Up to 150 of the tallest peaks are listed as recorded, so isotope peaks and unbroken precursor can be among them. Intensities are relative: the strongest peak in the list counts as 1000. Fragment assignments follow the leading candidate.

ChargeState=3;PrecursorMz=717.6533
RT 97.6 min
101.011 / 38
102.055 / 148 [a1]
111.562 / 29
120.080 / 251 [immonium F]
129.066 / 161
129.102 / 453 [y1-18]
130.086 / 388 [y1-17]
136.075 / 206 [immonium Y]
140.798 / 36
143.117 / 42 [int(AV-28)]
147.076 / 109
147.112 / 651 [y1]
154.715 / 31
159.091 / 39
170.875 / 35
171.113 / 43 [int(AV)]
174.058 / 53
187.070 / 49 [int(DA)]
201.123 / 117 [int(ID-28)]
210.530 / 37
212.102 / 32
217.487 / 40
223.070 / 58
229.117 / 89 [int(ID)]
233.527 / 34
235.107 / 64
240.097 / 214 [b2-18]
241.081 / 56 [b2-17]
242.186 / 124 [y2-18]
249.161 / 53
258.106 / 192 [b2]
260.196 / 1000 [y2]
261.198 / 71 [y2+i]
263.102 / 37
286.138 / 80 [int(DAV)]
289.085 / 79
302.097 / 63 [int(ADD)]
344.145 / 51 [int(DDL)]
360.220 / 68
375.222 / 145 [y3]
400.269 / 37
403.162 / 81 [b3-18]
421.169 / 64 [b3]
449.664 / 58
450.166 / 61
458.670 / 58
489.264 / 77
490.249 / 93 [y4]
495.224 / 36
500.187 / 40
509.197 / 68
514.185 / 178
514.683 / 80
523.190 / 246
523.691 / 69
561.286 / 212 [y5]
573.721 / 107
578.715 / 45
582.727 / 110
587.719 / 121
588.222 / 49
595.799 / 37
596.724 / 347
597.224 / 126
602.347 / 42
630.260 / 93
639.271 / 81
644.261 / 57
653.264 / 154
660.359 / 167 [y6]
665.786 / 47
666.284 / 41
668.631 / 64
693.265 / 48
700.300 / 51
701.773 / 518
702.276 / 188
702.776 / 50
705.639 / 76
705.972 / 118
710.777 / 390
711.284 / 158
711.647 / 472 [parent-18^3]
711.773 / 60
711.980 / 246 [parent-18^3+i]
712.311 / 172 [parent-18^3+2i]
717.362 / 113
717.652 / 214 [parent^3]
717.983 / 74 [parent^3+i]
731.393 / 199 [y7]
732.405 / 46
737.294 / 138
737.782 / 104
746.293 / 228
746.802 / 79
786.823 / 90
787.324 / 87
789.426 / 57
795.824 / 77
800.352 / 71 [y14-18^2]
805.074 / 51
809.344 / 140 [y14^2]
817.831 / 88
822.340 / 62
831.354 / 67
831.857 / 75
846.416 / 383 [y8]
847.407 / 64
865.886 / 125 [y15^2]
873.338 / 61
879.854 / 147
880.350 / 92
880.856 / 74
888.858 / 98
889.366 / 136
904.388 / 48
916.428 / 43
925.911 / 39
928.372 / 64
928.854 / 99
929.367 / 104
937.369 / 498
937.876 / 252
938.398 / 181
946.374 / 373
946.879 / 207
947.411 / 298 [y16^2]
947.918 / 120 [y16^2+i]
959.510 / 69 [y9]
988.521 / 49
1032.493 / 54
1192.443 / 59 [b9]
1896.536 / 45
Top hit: EQYLNTEEFIDAVADDLK and a calcium ion in place of two protons (+37.947 Da), position not fixed by the fragments
Confidence: very likely
Observed mass: 2149.938 Da

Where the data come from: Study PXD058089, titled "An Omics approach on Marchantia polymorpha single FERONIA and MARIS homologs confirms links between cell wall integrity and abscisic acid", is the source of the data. organism=Marchantia polymorpha. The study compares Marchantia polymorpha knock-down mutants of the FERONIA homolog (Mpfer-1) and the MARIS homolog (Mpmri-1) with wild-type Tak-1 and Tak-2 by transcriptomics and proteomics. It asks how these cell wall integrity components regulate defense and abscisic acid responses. Sample conditions: run type: fraction series; material: thallus with rhizoids; pooled conditions: Tak-1, Tak-2, Mpfer-1, Mpmri-1; extract: strong cation exchange fractionation; fraction: SCX fraction 6. The enzyme used for digestion was trypsin. Instrument: Q Exactive Plus (fragmentation by HCD).